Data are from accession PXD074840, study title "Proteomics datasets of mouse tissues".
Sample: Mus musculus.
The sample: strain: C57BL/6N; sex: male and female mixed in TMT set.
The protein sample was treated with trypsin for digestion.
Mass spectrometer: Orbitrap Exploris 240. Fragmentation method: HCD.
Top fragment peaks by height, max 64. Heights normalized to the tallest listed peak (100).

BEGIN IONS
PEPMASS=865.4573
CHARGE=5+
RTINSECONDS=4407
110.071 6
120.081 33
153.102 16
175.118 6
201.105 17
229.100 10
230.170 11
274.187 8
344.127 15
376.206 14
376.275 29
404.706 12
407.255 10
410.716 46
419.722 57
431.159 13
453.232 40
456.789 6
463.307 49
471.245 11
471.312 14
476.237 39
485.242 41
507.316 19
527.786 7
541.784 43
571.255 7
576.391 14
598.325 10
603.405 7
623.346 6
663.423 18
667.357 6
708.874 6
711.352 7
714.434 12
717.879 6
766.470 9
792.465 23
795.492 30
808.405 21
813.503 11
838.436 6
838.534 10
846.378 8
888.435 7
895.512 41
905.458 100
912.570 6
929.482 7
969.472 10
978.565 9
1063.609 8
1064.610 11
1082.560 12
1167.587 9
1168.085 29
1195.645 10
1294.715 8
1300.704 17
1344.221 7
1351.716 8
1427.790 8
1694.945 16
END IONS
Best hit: [TMT6plex]-HQQQSMLLVPMDSPGITVIRPLSVFGLEDPPGGHGEVR - 90%
Modified residues: a TMT 6/10/11-plex tag on the N-terminus
Calculated monoisotopic mass: 4322.2507 Da
Explained intensity: 55%
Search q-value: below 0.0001
Protein: Acyl-CoA dehydrogenase family member 10 (Acad10, Q8K370)
Organism: Mus musculus
Stretches of unproven order: H1-Q3, P10-D29, G32-E36
Fragment ions: y1 at 175.118, y2 at 274.187, y7 at 711.352, y8 at 808.405, y8^2+ at 404.706, y9 at 905.458, y9^2+ at 453.232, b3 at 623.346, b4^2+ at 376.206, b5 at 838.436, b5^2+ at 419.722, b6 at 969.472, b6^2+ at 485.242, b7 at 1082.560, b7^2+ at 541.784, b8 at 1195.645, b8^2+ at 598.325, b9 at 1294.715, y9-NH3 at 888.435, b5-H2O^2+ at 410.716, b6-H2O^2+ at 476.237, int. PM-CO at 201.105, int. PM at 229.100, int. PMD at 344.127, int. PMDS at 431.159, immonium H at 110.071, immonium F at 120.081, whole tag at 230.170